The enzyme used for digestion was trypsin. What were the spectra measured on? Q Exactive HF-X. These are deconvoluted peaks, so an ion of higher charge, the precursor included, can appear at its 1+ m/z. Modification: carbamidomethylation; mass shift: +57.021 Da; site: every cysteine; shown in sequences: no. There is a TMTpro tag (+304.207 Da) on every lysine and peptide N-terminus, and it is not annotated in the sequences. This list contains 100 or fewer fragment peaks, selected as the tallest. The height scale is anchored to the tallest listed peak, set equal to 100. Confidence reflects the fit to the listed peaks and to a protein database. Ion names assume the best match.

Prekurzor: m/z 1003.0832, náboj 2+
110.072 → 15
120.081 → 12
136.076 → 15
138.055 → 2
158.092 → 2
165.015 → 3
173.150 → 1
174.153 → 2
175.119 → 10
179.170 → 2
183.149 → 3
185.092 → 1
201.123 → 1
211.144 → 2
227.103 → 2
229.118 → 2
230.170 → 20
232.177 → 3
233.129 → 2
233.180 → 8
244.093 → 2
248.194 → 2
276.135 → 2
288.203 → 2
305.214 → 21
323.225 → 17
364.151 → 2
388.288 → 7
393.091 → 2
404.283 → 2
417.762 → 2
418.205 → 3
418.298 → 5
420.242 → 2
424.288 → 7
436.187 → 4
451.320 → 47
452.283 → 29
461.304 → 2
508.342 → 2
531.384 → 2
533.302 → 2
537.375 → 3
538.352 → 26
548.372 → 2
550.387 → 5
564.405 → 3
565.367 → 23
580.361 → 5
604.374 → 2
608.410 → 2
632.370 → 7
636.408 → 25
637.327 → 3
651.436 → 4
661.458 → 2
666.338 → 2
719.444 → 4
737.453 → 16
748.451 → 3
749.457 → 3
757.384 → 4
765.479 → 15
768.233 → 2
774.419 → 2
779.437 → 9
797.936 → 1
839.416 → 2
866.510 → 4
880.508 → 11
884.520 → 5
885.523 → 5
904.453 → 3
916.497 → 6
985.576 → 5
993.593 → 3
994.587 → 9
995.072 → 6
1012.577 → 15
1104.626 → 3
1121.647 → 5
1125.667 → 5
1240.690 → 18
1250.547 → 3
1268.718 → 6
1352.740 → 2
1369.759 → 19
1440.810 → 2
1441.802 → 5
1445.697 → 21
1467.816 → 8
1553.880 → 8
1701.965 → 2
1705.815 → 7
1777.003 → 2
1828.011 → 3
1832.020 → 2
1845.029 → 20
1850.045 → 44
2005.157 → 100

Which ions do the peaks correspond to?
2005.157	precursor
451.320	y1
452.283	b1
538.352	y2
636.408	b3
565.367	b2
305.214	tag ion
1369.759	y9
1240.690	b8
737.453	b4
1012.577	b6
765.479	y4
120.081	imm F
880.508	y5
1467.816	b10
1553.880	y11
424.288	a1
1268.718	y8
1121.647	y7
885.523	b5 iso1
1125.667	b7
884.520	b5
719.444	b4-H2O
866.510	b5-H2O
993.593	y6
537.375	a2
748.451	y4-NH3
1104.626	y7-NH3
1352.740	y9-NH3
244.093	int. DQ
276.135	int. FQ
1440.810	y10
229.118	int. LD
608.410	a3
201.123	int. LD-CO

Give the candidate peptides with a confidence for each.
FLATFQLDQVSK (confidence 99%)

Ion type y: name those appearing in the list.
y1, y2, y4, y5, y6, y7, y8, y9, y10 and y11.

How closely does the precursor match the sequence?
The error is -1.1 ppm relative to the theoretical m/z of 1003.0843.

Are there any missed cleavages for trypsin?
None.